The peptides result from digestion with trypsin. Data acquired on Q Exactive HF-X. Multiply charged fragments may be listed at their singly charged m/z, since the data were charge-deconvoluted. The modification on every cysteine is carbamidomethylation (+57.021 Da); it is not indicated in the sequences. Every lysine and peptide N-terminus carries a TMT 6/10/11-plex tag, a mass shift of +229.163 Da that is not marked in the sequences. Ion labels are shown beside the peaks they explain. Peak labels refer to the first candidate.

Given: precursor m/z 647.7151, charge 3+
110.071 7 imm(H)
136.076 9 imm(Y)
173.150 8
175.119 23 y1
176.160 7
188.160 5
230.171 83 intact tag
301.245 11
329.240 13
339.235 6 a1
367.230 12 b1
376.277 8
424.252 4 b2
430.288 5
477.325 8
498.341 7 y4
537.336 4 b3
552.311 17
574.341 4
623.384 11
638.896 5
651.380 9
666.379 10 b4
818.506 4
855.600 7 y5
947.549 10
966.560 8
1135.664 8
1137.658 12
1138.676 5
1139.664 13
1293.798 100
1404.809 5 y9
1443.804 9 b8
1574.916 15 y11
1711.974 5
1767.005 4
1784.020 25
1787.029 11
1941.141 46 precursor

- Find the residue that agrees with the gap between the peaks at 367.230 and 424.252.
  The peaks are 57.022 apart, matching glycine (G) with residue mass 57.021.

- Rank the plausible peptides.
  HGIEYQEKPLLR
Certainty: 0.99
Alternative assignments: n/a

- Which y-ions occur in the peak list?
  y1, y4, y5, y9 and y11.

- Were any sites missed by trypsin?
  Zero.